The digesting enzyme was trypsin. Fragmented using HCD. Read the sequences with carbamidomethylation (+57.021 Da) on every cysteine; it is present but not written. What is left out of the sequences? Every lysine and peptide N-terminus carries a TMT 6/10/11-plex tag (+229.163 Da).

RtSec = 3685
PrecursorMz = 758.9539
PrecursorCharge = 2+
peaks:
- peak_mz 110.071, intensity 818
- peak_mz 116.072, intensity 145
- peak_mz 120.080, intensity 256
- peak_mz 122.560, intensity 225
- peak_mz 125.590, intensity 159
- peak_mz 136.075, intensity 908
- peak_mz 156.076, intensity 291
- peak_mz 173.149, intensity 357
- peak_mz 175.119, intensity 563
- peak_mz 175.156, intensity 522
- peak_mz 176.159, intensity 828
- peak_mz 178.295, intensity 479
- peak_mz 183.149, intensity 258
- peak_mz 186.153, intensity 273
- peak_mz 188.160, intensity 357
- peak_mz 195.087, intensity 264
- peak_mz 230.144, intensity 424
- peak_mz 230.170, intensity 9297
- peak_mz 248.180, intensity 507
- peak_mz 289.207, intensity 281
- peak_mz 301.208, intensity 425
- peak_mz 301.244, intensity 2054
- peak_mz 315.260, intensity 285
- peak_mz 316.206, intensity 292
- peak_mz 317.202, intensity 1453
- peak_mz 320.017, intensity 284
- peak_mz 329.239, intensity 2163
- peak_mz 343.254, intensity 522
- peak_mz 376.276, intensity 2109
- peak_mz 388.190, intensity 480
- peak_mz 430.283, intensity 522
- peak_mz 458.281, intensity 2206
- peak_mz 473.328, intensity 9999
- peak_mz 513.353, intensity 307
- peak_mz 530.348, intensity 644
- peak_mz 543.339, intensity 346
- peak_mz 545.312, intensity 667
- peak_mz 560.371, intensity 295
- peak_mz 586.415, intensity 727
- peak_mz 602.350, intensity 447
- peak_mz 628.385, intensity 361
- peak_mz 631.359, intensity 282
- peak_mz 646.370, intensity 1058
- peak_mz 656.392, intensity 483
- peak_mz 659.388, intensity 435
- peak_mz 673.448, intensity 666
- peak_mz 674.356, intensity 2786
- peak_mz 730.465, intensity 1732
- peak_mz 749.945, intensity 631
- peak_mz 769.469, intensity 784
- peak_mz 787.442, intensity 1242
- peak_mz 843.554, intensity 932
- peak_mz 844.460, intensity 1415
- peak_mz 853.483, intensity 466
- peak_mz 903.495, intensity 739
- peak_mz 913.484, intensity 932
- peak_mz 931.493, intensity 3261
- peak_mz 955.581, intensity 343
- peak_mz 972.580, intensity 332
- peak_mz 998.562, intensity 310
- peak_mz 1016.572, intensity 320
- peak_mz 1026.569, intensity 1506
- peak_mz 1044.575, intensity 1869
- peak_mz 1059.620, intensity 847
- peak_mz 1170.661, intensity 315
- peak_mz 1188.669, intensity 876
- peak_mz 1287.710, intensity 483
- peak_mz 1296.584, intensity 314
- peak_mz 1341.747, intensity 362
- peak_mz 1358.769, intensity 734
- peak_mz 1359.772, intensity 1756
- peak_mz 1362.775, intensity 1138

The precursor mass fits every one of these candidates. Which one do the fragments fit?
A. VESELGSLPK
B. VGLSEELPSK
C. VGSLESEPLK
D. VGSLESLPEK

Option A: VESELGSLPK.

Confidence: firm
Interpreted peaks: 473.328 y2, 230.170 cleaved tag, 931.493 b7, 674.356 b4, 458.281 b2, 329.239 b1, 376.276 y1, 301.244 a1, 1044.575 b8, 730.465 y5, 1026.569 b8-H2O, 844.460 b6, 787.442 b5, 843.554 y6, 913.484 b7-H2O, 1188.669 y9, 1059.620 y8, 903.495 a7, 586.415 y3, 545.312 b3, 673.448 y4, 749.945 prec-H2O²⁺, 430.283 a2, 1170.661 y9-H2O